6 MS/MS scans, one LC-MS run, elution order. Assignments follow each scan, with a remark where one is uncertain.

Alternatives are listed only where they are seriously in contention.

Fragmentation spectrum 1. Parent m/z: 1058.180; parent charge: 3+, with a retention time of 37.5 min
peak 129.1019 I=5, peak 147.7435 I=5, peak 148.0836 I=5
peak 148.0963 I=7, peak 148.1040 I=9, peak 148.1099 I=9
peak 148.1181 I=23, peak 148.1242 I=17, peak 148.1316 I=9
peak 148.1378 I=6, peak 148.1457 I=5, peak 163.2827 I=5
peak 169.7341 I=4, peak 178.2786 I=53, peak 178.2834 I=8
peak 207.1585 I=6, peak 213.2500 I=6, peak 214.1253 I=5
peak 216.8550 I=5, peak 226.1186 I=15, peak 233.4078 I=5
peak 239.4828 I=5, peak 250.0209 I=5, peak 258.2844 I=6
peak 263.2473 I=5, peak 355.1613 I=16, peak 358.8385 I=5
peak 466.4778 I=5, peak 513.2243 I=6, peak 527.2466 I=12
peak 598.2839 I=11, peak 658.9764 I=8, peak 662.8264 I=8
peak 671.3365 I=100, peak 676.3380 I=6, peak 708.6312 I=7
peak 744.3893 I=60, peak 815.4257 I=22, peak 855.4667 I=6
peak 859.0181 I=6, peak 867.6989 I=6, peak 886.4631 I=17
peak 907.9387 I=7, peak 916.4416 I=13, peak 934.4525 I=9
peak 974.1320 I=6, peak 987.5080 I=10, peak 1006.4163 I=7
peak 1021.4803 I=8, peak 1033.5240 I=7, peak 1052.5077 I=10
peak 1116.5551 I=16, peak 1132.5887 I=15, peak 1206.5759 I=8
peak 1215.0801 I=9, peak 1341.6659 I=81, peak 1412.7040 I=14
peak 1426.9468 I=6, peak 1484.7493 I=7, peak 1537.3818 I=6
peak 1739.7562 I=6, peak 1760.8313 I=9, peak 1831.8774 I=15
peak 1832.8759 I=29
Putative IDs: unknown

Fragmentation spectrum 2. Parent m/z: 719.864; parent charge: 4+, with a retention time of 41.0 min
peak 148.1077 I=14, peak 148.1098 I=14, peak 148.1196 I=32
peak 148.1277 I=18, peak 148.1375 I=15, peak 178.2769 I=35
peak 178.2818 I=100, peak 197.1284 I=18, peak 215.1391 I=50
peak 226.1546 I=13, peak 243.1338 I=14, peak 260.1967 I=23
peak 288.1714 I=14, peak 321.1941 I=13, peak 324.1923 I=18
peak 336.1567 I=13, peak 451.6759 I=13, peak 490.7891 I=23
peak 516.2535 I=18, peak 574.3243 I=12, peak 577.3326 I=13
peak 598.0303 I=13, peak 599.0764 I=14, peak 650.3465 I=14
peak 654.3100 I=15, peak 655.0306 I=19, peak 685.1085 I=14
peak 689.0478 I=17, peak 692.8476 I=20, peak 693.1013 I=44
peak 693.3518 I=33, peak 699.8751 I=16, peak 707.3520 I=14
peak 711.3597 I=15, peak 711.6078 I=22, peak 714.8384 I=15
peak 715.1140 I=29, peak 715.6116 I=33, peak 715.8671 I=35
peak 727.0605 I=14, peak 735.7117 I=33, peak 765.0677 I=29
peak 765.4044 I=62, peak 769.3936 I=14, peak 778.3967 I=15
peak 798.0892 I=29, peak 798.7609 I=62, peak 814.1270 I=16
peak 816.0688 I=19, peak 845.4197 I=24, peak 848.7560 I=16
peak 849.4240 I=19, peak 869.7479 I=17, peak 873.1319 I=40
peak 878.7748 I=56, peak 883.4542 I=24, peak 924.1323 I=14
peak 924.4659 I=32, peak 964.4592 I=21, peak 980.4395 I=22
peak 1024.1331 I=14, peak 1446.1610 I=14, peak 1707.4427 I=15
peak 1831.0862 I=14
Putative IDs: unidentified

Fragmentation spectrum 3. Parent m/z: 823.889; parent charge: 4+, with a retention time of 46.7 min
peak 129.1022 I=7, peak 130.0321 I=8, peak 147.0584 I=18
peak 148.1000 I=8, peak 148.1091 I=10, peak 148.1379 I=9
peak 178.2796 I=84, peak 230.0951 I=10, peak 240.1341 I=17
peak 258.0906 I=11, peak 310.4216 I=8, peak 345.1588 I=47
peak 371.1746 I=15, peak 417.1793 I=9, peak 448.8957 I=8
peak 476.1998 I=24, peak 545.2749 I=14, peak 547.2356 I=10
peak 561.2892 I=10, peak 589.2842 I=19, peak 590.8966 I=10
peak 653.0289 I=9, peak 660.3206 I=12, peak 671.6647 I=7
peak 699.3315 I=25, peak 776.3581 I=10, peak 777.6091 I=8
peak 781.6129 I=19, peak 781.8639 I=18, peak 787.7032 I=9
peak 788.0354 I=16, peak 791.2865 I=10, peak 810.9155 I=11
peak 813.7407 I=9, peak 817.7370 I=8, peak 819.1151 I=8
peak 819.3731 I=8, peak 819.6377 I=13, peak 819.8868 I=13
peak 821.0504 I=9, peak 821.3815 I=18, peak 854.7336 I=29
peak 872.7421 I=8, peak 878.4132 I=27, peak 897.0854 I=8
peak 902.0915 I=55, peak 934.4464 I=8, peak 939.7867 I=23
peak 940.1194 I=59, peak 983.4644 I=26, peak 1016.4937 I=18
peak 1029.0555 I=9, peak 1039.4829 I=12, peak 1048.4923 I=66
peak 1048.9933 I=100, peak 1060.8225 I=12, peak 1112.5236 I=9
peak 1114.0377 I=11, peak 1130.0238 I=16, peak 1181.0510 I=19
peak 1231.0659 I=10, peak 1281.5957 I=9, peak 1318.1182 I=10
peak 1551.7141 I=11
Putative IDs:
  IGC[+71.0371]MIAATTTYPMTSKPEDVFAAM[+15.9949]ENERK (prob. 90%)
Organism: Bacillus subtilis
Identified fragments:
129.10 y1-H2O
345.16 b3
371.17 y9^3
417.18 internal PMTS
476.20 b4
545.27 internal PMTSK
561.29 a5
589.28 b5
660.32 b6
699.33 y18^3
776.36 y13^2
819.64 precursor-NH3^4
819.89 precursor-NH3^4 iso1
821.05 y21^3
821.38 y21^3 iso1
854.73 y22^3
878.41 y23^3
902.09 y24^3
934.45 y16^2
939.79 y25^3
940.12 y25^3 iso1
983.46 y26^3
1016.49 b10-H2O
1039.48 y18-H2O^2
1048.49 y18^2
1048.99 y18^2 iso1
1130.02 y19^2
1231.07 y21^2
1281.60 y22^2
1551.71 y13

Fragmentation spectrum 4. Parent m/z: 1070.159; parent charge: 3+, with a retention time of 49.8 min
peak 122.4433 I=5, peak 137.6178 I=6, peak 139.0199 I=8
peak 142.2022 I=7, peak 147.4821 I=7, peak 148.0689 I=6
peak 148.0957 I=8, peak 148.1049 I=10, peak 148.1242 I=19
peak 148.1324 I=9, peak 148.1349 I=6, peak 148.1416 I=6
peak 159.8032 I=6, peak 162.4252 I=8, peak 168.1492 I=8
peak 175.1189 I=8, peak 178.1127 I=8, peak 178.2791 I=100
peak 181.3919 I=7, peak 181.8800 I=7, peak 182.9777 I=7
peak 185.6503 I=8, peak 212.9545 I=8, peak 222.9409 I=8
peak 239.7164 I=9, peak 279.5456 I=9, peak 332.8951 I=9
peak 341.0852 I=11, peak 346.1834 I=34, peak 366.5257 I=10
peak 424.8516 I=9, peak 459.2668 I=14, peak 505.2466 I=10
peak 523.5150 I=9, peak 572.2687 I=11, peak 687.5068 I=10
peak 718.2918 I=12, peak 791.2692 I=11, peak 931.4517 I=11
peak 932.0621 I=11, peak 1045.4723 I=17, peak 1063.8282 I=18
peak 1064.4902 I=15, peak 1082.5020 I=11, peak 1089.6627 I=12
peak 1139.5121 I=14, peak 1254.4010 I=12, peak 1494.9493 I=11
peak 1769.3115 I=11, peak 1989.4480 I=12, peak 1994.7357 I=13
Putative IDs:
  VM[+15.9949]EM[+15.9949]TPELRLC[+71.0371]LETVWETFEDGGYTR (prob. 30%)
Identified fragments:
175.12 y1
1045.47 y9
1064.49 precursor-NH3^3
1082.50 b17^2

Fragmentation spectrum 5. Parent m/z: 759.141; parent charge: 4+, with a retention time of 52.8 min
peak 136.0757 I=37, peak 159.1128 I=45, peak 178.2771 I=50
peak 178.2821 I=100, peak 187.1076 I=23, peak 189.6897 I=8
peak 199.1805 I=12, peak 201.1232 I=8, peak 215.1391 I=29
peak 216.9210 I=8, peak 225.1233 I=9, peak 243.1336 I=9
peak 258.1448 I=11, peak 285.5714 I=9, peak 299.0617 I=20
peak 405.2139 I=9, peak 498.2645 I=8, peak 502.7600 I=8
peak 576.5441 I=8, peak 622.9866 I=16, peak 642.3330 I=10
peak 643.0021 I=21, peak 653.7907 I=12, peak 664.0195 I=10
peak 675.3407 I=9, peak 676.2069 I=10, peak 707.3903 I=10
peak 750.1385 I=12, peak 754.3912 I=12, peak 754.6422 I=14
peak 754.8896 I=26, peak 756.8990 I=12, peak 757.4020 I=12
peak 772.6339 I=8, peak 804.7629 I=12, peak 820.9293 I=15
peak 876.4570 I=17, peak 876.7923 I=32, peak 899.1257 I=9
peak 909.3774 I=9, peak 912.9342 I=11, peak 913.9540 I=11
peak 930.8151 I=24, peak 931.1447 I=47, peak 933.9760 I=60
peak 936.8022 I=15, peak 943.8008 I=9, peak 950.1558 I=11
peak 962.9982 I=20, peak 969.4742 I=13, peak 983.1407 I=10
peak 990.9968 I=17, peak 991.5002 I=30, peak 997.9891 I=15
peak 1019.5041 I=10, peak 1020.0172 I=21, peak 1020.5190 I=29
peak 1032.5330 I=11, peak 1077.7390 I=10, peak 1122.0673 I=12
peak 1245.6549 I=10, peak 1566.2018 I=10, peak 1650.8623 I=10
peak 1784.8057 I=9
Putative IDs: none found

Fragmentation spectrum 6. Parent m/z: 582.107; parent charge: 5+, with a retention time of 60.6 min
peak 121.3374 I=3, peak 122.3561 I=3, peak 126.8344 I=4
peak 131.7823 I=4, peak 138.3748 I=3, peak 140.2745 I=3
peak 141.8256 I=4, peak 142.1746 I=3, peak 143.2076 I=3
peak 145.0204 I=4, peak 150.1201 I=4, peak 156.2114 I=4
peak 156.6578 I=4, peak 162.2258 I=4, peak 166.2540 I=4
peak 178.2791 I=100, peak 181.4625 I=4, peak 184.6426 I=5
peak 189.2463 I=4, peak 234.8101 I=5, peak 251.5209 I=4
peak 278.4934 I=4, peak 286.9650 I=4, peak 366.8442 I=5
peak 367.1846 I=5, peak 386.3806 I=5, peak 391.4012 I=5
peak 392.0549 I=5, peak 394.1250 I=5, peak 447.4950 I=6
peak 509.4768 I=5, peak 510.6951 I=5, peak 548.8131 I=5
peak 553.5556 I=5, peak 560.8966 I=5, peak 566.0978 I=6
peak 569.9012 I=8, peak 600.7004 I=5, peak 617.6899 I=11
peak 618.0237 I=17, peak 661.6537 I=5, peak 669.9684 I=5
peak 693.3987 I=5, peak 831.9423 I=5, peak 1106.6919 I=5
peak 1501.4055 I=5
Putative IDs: not identified

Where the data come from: Source organism: Bacillus subtilis subsp. subtilis str. 168. Sample details: strain: 168; material: cells, soluble proteome; treatment: in-cell crosslinking with DSSO; extract: crosslinked peptides enriched by cation exchange and size exclusion chromatography. Peptides were produced with trypsin as the protease. Recorded on Orbitrap Fusion Lumos.